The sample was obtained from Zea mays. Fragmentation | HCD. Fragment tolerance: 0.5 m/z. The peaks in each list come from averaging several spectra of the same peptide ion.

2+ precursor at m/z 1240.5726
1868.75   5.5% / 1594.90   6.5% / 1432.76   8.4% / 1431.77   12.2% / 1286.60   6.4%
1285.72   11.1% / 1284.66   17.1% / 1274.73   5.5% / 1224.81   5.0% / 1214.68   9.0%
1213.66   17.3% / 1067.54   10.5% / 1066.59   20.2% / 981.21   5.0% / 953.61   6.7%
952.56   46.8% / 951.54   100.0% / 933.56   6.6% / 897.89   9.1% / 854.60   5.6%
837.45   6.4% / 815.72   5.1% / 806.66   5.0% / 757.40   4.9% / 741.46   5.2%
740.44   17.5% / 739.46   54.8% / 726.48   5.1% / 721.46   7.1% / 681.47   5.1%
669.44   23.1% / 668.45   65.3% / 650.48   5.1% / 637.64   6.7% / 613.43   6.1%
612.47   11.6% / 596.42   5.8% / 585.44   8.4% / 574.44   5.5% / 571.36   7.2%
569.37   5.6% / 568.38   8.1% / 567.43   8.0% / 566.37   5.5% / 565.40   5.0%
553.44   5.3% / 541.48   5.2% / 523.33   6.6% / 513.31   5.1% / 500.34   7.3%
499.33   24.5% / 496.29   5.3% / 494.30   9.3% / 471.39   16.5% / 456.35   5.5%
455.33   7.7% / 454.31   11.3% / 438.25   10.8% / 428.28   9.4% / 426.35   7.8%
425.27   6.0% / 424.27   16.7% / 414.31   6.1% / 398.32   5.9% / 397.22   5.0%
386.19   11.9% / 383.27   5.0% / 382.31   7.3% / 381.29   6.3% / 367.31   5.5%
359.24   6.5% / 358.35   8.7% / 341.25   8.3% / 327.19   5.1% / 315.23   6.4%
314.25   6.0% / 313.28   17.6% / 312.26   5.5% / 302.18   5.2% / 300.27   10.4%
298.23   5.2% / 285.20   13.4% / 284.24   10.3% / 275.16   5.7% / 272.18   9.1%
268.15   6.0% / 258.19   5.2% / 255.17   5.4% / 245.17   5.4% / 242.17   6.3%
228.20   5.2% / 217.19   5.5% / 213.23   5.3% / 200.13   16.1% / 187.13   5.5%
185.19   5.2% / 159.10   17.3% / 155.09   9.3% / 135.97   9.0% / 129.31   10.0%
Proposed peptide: AGAIWINC(+57.02)YFAFDPDAPFGGYK
Estimated confidence: 0.99
Share of listed intensity explained: 60%
Interpreted peaks:
b2+ or y1-H2O+	129.31
imm W	159.10
b3+	200.13
a4+	285.20
b4+	313.28
y3+	367.31
y4+	424.27
y4+ M+1	425.27
a5+	471.39
b5+	499.33
b5+ M+1	500.34
y5-H2O+	553.44
y5+	571.36
b6+	612.47
b6+ M+1	613.43
y6-H2O+	650.48
y6+	668.45
y6+ M+1	669.44
y7-H2O+	721.46
b7+	726.48
y7+	739.46
y7+ M+1	740.44
y8-NH3+	837.45
y8+	854.60
y9-H2O+	933.56
y9+	951.54
y9+ M+1	952.56
y10+	1066.59
y10+ M+1	1067.54
y11+	1213.66
y11+ M+1	1214.68
y12+	1284.66
y12+ M+1	1285.72
y13+	1431.77
y13+ M+1	1432.76
y14+	1594.90